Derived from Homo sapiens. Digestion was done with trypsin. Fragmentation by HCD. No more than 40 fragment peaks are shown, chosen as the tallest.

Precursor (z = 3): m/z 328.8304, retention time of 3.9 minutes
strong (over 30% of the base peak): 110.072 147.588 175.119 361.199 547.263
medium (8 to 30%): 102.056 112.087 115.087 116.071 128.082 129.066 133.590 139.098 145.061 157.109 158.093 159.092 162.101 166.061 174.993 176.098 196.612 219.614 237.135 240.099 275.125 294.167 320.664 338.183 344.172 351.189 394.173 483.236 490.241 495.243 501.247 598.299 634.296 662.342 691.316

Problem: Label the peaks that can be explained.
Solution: 175.12: y1 +R; 361.20: y2 +W; 490.24: y3 +E; 547.26: y4 +G; 634.30: y5 +S; 691.32: y6 +G; 294.17: b2 +RH; 147.59: b2++; 351.19: b3 +G; 176.10: b3++; 219.61: b4++ +S; 495.24: b5 +G; 157.11: y1-H2O; 158.09: y1-NH3; 344.17: y2-NH3; 145.06: int. GS; 102.06: imm E; 110.07: imm H; 112.09: imm R-NH3; 159.09: imm W

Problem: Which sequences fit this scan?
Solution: RHGSGEWR
Chance of being right: 99%

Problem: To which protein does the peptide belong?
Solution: Interferon regulatory factor 2-binding protein 1 (IRF2BP1, Q8IU81), residues 321 to 328.

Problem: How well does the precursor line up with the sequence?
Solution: Calculation gives m/z 328.8301, hence an error of +0.8 ppm.

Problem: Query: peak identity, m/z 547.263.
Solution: m/z 547.263 is y4: the last 4 residues (GEWR), charge 1+.

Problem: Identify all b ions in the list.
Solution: b2, b3, b4 and b5.